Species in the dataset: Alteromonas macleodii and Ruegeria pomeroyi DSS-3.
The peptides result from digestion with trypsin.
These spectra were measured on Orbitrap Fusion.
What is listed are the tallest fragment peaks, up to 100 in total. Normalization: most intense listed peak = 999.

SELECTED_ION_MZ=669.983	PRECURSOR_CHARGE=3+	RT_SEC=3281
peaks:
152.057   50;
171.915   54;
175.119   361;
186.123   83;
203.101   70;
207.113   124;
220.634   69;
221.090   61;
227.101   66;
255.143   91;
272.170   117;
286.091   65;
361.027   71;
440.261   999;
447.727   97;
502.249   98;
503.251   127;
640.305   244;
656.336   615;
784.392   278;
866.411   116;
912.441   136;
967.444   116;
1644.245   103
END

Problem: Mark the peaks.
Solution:
* 175.119 = y1
* 272.170 = y2
* 440.261 = y4
* 220.634 = y4++
* 656.336 = y6
* 784.392 = y7
* 912.441 = y8
* 221.090 = b2
* 640.305 = b6
* 866.411 = b8
* 967.444 = b9
* 255.143 = y2-NH3
* 447.727 = y8-H2O++
* 186.123 = internal GK
* 227.101 = internal PE

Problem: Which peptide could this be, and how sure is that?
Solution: {"YGGKFSPETEQQSEPAPR": "99%"}

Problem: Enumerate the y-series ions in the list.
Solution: y1, y2, y4, y6, y7 and y8.